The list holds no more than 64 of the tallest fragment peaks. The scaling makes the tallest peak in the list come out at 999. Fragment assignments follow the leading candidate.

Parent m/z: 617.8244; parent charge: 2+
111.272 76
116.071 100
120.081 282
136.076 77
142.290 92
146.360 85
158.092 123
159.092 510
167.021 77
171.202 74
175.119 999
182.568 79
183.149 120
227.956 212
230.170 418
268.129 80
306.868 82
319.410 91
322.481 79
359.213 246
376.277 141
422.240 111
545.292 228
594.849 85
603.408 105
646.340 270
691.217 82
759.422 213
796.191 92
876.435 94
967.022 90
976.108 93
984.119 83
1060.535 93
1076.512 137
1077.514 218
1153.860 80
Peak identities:
| m/z | ion |
|---|---|
| 158.092 | y1-NH3 |
| 159.092 | imm W |
| 175.119 | y1 |
| 230.170 | tag ion |
| 359.213 | b1 |
| 545.292 | b2 |
| 646.340 | b3 |
| 759.422 | b4 |
| 876.435 | y6 |
| 1060.535 | b6 |
Top hit: (tmt)-EWTLWDR - 90%
Elemental formula: C55[13C]4H84N13[15N]O15 | Theoretical neutral mass: 1233.6345 Da | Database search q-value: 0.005 | Taxon: Drosophila melanogaster

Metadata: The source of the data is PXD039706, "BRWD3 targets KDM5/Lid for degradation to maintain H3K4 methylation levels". Species of origin: Drosophila melanogaster. Sample conditions: material: embryos; time: 18-24 h after egg laying; extract: anti-HA immunoprecipitation; mixed conditions: BRWD3-HA IP and Oregon-R control IP, 3 replicates each. Peptides were generated by digestion with trypsin. Spectra were recorded on Orbitrap Fusion using HCD fragmentation.